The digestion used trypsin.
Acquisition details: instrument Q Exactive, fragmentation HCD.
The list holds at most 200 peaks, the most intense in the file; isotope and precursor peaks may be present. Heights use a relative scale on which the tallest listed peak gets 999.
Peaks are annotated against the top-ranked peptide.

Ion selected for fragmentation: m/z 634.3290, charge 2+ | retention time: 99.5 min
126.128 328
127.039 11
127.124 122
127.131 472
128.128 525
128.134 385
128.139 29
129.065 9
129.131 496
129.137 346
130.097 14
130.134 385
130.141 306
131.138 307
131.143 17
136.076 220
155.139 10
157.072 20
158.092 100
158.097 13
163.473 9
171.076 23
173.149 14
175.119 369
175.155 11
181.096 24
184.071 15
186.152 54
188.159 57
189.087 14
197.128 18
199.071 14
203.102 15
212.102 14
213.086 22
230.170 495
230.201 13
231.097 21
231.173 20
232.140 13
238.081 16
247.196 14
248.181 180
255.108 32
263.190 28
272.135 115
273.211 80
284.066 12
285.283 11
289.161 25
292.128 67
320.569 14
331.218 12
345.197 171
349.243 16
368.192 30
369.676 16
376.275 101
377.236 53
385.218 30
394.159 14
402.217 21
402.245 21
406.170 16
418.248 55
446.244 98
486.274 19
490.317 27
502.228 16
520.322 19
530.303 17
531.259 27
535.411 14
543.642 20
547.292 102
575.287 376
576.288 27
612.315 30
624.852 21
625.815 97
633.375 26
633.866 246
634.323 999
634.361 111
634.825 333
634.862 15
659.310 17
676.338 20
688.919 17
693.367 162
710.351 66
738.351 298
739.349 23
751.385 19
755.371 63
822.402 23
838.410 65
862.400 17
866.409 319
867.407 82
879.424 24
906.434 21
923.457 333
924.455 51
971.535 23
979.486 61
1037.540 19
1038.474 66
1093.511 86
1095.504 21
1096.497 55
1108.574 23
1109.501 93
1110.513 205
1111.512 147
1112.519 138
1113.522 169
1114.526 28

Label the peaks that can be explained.
y1 = 175.12 | y2 = 289.16 | y3 = 402.25 | y4 = 530.30 | y5 = 693.37 | y6 = 822.40 | y7 = 923.46 | b1 = 345.20 | b2 = 446.24 | b3 = 575.29 | b4 = 738.35 | b5 = 866.41 | b6 = 979.49 | y1-NH3 = 158.09 | y2-NH3 = 272.14 | y3-NH3 = 385.22 | y5-NH3 = 676.34 | y7-NH3 = 906.43 | a2 = 418.25 | a3 = 547.29 | a4 = 710.35 | a5 = 838.41 | p-NH3++ = 625.82 | p++ = 634.32 | internal TE-CO = 203.10 | internal TE-H2O = 213.09 | internal TE = 231.10 | internal YQ = 292.13 | internal TEY = 394.16 | imm. Y = 136.08 | cleaved tag = 230.17 | reporter ion = 126.13 | reporter ion = 127.12 | reporter ion = 127.13 | reporter ion = 128.13 | reporter ion = 128.13 | reporter ion = 128.14 | reporter ion = 129.13 | reporter ion = 129.14 | reporter ion = 130.13 | reporter ion = 130.14 | reporter ion = 131.14 | reporter ion = 131.14 | cleaved tag iso1 = 231.17 | b3 iso1 = 576.29 | p++ iso1 = 634.83 | b4 iso1 = 739.35 | b5 iso1 = 867.41 | y7 iso1 = 924.46

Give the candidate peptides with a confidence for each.
[+229.1629]-DTEYQLNR (prob. 0.99)

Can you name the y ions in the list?
y1, y2, y3, y4, y5, y6 and y7.

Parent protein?
TBC domain-containing protein kinase-like protein (TBCK, Q8TEA7), residues 434 to 441.